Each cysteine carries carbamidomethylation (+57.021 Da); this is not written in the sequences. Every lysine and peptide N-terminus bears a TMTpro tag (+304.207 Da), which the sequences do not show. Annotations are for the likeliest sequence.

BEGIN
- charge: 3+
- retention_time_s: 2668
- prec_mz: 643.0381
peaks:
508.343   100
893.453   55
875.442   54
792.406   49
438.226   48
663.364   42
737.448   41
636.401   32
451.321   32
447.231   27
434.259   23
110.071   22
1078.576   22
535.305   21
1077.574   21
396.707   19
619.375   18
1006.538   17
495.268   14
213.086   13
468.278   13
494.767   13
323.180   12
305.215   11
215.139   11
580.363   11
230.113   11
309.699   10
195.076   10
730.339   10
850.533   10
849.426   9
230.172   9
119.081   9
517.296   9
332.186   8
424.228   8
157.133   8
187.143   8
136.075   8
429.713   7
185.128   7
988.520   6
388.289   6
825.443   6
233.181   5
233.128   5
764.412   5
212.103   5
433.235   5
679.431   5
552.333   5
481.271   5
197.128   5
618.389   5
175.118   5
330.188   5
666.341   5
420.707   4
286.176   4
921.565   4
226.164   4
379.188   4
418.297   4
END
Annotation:
ion	m/z
int LA-28	157.133
int LA	185.128
int TL-28	187.143
int TL-18	197.128
int TQ-18	212.103
int TL	215.139
y1^2	226.164
int TQ	230.113
int TLA	286.176
whole tag	305.215
b1	434.259
y1	451.321
y2	508.343
b2-18	517.296
b2	535.305
y3-18	618.389
y3-17	619.375
y3	636.401
b3	663.364
y4	737.448
a4	764.412
b4	792.406
y5	850.533
b5-18	875.442
b5	893.453
y6	921.565
b6-18	988.520
b6	1006.538
b7	1077.574
b7 iso1	1078.576
Shortlist: {"ETQETLALTQGK": 0.99}
Calculated mass: 1926.0919 Da
Matched intensity: 65%
Bond coverage: 11 of 11
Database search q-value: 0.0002
Protein: Liprin-alpha-1 (PPFIA1, Q13136)
Position in protein: 56-67
Taxon: Homo sapiens
Residues the ladder does not order: none

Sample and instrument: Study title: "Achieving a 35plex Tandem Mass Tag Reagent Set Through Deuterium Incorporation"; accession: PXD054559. The sample material stems from Homo sapiens. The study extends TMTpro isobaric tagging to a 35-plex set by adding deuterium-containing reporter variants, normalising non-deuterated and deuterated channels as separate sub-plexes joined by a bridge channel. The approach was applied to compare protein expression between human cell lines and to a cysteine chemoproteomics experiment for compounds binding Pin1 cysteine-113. The protein sample was treated with trypsin for digestion. The fragmentation method was HCD.